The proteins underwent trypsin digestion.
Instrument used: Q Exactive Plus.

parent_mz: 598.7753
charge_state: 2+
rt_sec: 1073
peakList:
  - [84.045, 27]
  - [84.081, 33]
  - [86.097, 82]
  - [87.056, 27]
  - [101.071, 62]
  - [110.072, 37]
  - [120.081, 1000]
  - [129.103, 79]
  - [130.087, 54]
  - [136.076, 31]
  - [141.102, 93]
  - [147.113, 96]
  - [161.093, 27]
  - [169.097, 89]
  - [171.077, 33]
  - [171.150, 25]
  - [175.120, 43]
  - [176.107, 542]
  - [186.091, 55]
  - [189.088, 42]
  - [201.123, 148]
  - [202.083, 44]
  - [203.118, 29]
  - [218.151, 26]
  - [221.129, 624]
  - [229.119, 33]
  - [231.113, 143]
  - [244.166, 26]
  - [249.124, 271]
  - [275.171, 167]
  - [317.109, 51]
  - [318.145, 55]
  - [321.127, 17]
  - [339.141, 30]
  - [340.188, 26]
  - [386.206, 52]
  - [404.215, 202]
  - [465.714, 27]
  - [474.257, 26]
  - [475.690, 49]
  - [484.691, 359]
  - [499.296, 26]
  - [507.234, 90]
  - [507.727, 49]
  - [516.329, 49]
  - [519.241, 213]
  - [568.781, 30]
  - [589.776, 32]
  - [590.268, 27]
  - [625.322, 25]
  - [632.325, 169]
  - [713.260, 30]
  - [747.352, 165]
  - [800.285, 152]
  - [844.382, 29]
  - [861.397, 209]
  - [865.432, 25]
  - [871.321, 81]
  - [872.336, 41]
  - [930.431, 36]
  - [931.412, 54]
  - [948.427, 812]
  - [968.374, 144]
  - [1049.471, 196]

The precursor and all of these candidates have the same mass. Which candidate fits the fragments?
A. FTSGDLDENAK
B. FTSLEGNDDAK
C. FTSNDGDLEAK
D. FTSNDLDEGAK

(D)
Looking at matched b and y ions, we get 6 for A, 6 for B, 8 for C and 11 for D.

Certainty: confident
Peak assignments:
84.045 E-H2O immonium
84.081 K-NH3 immonium
86.097 L/I immonium
87.056 N immonium
120.081 F immonium
129.103 y1-H2O
130.087 y1-NH3
147.113 y1
161.093 int TS-CO
171.077 int TS-H2O
189.088 int TS
201.123 y2-NH3
202.083 int SN
218.151 y2
221.129 a2
229.119 int DL
231.113 b2-H2O
249.124 b2
275.171 y3
317.109 int SND
318.145 b3-H2O
386.206 y4-H2O
404.215 y4
465.714 y9-H2O^2+
519.241 y5
589.776 precursor-H2O^2+
590.268 precursor-NH3^2+
632.325 y6
747.352 y7
861.397 y8
948.427 y9
1049.471 y10